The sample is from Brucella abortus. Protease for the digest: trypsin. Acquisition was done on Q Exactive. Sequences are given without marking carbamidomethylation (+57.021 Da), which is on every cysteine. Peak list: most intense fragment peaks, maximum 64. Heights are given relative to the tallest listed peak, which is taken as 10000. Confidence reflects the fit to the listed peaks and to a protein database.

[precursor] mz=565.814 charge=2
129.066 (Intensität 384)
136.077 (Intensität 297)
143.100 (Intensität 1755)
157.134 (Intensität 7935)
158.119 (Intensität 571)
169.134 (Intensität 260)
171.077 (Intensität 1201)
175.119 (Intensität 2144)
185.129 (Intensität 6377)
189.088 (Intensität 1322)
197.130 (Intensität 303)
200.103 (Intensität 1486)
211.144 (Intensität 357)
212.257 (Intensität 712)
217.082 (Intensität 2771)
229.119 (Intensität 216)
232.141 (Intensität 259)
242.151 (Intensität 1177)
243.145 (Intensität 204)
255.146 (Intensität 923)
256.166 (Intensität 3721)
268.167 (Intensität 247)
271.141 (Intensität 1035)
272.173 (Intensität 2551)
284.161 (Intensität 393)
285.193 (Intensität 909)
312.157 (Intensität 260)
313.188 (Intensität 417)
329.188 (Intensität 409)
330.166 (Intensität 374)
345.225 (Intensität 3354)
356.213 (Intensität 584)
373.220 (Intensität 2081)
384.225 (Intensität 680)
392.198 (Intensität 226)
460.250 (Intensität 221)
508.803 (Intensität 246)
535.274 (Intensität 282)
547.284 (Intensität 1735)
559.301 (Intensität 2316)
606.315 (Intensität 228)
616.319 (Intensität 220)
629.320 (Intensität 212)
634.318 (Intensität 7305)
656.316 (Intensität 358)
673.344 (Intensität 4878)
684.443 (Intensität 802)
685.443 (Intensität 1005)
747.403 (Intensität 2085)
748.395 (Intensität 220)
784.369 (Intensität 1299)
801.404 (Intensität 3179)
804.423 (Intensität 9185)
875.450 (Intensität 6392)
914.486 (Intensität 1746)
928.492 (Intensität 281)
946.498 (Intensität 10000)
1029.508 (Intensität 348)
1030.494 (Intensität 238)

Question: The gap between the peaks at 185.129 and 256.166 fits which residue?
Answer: The two peaks differ by 71.037; this matches alanine (A), residue mass 71.037.

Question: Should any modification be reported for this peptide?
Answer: None to report.

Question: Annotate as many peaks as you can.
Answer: 175.119: y1 +R, 232.141: y2 +G, 345.225: y3 +L, 460.250: y4 +D, 547.284: y5 +S, 634.318: y6 +S, 747.403: y7 +L, 804.423: y8 +G, 946.498: y10 +AA, 185.129: b2 +AI, 256.166: b3 +A, 384.225: b5 +AG, 928.492: y10-H2O, 157.134: a2, 129.066: internal-AG, 200.103: internal-AAG, 229.119: internal-DL, 242.151: internal-AGL, 313.188: internal-IAAG

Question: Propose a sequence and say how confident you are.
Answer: AIAAGLSSDLGR
Match confidence: 0.99

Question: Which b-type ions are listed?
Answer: b2, b3 and b5.